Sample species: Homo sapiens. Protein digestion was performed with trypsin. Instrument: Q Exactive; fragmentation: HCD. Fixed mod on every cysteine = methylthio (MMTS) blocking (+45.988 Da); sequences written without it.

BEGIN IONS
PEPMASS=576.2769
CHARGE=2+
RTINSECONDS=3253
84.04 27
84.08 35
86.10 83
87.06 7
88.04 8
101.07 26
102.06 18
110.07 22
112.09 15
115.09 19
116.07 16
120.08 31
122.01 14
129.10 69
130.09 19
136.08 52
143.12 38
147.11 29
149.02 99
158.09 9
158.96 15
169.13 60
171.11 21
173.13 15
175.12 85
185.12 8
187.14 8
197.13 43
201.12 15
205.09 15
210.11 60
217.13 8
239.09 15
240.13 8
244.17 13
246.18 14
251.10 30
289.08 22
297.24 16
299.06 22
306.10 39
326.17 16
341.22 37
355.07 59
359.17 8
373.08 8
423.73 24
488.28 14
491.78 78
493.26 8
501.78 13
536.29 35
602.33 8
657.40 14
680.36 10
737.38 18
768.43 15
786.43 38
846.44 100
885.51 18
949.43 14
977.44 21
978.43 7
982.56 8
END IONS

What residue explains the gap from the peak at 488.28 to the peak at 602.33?
The interval measures 114.05 and matches asparagine (N), residue mass 114.04.

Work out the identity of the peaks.
846.44  y7
175.12  y1
86.10  Imm-L/I
306.10  b2
120.08  Imm-F
84.04  Imm-E-H2O
423.73  y7^2+
289.08  b2-NH3
977.44  b8
102.06  Imm-E
112.09  Imm-R-NH3
488.28  y4
122.01  a1
949.43  a8
501.78  y8^2+
158.09  y1-NH3
602.33  y5
359.17  internal-PFN
493.26  y8-NH3^2+
87.06  Imm-N

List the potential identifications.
{"CRPFNLAER": 0.99}

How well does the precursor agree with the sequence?
theoretical_mz=576.2761; error=+1.5 ppm.

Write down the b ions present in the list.
b2 and b8.

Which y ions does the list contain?
y1, y4, y5, y7 and y8.

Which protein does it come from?
Kinesin-like protein KIF11 (KIF11, P52732), residues 25 to 33.